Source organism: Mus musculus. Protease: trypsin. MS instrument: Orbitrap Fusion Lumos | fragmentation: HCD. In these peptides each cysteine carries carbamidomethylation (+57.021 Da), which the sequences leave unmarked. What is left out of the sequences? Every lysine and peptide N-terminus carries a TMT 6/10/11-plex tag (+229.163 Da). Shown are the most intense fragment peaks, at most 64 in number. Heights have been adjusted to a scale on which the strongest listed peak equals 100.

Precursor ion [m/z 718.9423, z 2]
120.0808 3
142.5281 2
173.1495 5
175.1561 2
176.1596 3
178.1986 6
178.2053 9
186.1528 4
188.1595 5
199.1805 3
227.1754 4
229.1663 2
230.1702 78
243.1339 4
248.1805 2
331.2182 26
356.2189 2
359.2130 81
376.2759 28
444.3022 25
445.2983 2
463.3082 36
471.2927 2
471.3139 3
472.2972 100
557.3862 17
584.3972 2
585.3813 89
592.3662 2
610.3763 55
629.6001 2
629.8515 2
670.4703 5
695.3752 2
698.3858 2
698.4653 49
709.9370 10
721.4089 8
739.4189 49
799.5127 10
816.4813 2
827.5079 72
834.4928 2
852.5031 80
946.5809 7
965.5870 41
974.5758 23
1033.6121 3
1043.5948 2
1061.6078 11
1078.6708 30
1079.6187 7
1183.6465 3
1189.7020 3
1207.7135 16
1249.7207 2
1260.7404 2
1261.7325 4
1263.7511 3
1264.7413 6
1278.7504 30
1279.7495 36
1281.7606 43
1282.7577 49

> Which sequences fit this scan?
{"ELILEFSK": 0.99}

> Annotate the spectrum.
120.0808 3 imm(F)
142.5281 2 ?
173.1495 5 ?
175.1561 2 ?
176.1596 3 ?
178.1986 6 ?
178.2053 9 ?
186.1528 4 ?
188.1595 5 ?
199.1805 3 internal LI-CO
227.1754 4 internal LI
229.1663 2 ?
230.1702 78 cleaved tag
243.1339 4 internal LE
248.1805 2 ?
331.2182 26 a1
356.2189 2 internal ILE
359.2130 81 b1
376.2759 28 y1
444.3022 25 a2
445.2983 2 y2-H2O
463.3082 36 y2
471.2927 2 ?
471.3139 3 ?
472.2972 100 b2
557.3862 17 a3
584.3972 2 ?
585.3813 89 b3
592.3662 2 y3-H2O
610.3763 55 y3
629.6001 2 ?
629.8515 2 ?
670.4703 5 a4
695.3752 2 ?
698.3858 2 ?
698.4653 49 b4
709.9370 10 precursor-H2O^2+
721.4089 8 y4-H2O
739.4189 49 y4
799.5127 10 a5
816.4813 2 ?
827.5079 72 b5
834.4928 2 y5-H2O
852.5031 80 y5
946.5809 7 a6
965.5870 41 y6
974.5758 23 b6
1033.6121 3 a7
1043.5948 2 b7-H2O
1061.6078 11 b7
1078.6708 30 y7
1079.6187 7 ?
1183.6465 3 ?
1189.7020 3 ?
1207.7135 16 ?
1249.7207 2 ?
1260.7404 2 ?
1261.7325 4 ?
1263.7511 3 ?
1264.7413 6 ?
1278.7504 30 ?
1279.7495 36 ?
1281.7606 43 ?
1282.7577 49 ?

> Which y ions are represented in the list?
y1, y2, y3, y4, y5, y6 and y7.

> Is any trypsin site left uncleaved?
No missed cleavages.

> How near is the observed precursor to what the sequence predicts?
Theoretical m/z 718.9419; mass error +0.6 ppm.

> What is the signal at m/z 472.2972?
That peak, m/z 472.2972, is b2: the first 2 residues (EL), charge 1+.